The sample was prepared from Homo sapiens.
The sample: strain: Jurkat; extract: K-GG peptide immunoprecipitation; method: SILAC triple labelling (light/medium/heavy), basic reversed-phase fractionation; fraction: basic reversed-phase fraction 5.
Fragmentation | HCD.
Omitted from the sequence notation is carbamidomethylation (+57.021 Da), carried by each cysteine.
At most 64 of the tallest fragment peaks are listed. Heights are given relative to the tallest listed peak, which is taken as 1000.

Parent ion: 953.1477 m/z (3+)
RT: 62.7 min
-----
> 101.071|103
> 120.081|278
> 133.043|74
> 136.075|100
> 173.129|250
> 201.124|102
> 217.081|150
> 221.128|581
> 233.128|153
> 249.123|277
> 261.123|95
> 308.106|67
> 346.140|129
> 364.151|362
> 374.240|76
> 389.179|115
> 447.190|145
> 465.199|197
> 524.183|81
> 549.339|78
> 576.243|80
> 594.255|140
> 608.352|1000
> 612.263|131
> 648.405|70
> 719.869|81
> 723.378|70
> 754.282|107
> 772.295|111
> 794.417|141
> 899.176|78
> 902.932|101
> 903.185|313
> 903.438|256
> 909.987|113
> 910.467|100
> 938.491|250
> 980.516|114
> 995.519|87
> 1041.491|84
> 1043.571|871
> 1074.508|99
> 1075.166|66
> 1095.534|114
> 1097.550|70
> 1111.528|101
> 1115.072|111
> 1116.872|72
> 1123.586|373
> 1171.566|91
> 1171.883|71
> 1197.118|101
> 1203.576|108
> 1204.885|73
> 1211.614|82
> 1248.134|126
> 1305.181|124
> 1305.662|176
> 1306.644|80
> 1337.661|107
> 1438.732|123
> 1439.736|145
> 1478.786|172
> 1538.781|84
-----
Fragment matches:
* 1438.73 = y13
* 719.87 = y13^2
* 909.99 = y17^2
* 938.49 = y18^2 +G
* 1043.57 = y20^2 +PL
* 1123.59 = y21^2 +C
* 1197.12 = y22^2 +F
* 1305.18 = y24^2 +DT
* 249.12 = b2 +TF
* 364.15 = b3 +D
* 465.20 = b4 +T
* 612.26 = b5 +F
* 772.30 = b6 +C
* 1115.07 = y21-17^2
* 346.14 = b3-18
* 447.19 = b4-18
* 594.26 = b5-18
* 754.28 = b6-18
* 221.13 = a2
* 173.13 = int. VT-28
* 201.12 = int. VT
* 217.08 = int. DT
* 308.11 = int. FC
* 549.34 = int. PLGPAL
* 120.08 = immonium F
* 133.04 = immonium C(cam)
* 1439.74 = y13 13C
Sequences that fit: {"TFDTFCPLGPALVTKDSVADPHN[+0.9840]LKI": 0.90}
Error: -5.4 ppm | Intensity explained: 53% | Cleavages seen: 8 of 25